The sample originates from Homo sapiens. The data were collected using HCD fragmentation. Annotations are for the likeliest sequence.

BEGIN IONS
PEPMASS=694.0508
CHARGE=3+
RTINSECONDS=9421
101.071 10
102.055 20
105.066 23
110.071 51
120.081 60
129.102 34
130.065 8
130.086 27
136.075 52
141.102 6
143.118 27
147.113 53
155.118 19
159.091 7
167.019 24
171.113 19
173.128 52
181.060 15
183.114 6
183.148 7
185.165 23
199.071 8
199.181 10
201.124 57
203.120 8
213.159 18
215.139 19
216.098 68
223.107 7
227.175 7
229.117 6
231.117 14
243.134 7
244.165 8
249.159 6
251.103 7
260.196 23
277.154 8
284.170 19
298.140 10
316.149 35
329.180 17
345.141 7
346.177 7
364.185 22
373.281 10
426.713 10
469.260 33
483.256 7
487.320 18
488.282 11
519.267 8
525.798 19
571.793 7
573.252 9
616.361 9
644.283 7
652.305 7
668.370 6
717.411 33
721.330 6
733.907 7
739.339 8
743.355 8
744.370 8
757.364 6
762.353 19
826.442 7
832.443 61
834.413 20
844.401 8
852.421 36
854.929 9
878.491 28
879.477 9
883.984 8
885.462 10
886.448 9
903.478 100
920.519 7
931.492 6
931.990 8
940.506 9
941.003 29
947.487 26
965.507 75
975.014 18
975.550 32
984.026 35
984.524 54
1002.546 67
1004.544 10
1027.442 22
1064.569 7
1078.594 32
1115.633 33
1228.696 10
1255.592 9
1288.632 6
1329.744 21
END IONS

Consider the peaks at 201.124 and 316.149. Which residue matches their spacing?
The residue mass of aspartate (D) is 115.027, which matches the gap of 115.025.

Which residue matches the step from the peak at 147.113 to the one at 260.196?
The interval measures 113.083 and matches leucine or isoleucine (L/I), residue mass 113.084.

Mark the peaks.
147.113 = y1 +K, 260.196 = y2 +L, 373.281 = y3 +L, 487.320 = y4 +N, 244.165 = y4^2, 616.361 = y5 +E, 717.411 = y6 +T, 832.443 = y7 +D, 903.478 = y8 +A, 1002.546 = y9 +V, 1115.633 = y10 +I, 1228.696 = y11 +L, 1329.744 = y12 +T, 733.907 = y13^2 +H, 826.442 = y15^2 +GQ, 940.506 = y17^2 +DL, 984.026 = y18^2 +S, 201.124 = b2 +IS, 316.149 = b3 +D, 852.421 = b8, 426.713 = b8^2, 965.507 = b9 +L, 483.256 = b9^2, 1078.594 = b10 +I, 129.102 = y1-H2O, 130.086 = y1-NH3, 885.462 = y8-H2O, 886.448 = y8-NH3, 984.524 = y9-H2O, 931.492 = y17-H2O^2, 931.990 = y17-NH3^2, 975.014 = y18-H2O^2, 183.114 = b2-H2O, 298.140 = b3-H2O, 834.413 = b8-H2O, 947.487 = b9-H2O, 173.128 = a2, 143.118 = internal-LG-CO, 171.113 = internal-LG, 185.165 = internal-IV-CO, 199.181 = internal-LI-CO, 213.159 = internal-IV, 215.139 = internal-TL, 227.175 = internal-LI, 229.117 = internal-DL, 345.141 = internal-TEN, 101.071 = Q immonium, 102.055 = E immonium, 110.071 = H immonium

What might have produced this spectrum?
ISDLGQHTLIVADTENLLK 99%

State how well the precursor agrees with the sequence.
The error is +4.5 ppm, given a calculated m/z of 694.0477.

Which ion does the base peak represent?
The ion observed at m/z 903.478 is y8. It represents the last 8 residues (ADTENLLK), charge 1+.

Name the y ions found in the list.
y1, y2, y3, y4, y5, y6, y7, y8, y9, y10, y11, y12, y13, y15, y17 and y18.

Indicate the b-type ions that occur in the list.
b2, b3, b8, b9 and b10.